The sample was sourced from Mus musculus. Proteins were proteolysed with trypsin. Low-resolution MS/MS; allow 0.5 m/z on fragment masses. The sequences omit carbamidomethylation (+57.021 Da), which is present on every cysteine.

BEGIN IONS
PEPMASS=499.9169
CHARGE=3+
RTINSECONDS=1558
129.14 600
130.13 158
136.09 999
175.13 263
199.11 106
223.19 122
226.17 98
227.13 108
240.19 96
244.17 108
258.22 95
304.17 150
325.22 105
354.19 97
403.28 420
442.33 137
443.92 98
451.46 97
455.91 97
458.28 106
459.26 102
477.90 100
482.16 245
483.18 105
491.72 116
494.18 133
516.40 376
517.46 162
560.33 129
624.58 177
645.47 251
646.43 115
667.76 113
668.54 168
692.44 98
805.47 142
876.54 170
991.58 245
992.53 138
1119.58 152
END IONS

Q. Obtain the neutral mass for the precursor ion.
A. Neutral mass = 3 × (m/z − 1.00728) = 1496.729 Da.

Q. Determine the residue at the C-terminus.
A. Arginine (R).

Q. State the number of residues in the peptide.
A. 12 residues.

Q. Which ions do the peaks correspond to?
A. 175.13 = y1 +R | 304.17 = y2 +E | 403.28 = y3 +V | 516.40 = y4 +L | 645.47 = y5 +E | 805.47 = y6 +C | 876.54 = y7 +A | 991.58 = y8 +D | 1119.58 = y9 +K | 560.33 = y9++ | 624.58 = y10++ +K | 491.72 = b8++ | 223.19 = a2 | 494.18 = precursor-H2O+++ | 136.09 = imm. Y | 517.46 = y4 13C | 646.43 = y5 13C | 992.53 = y8 13C

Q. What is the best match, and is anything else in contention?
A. YSKKDACELVER
Assignment confidence: confident
Also possible: nothing close

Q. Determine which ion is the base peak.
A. Peak at m/z 136.09, assigned imm. Y: the immonium ion of tyrosine.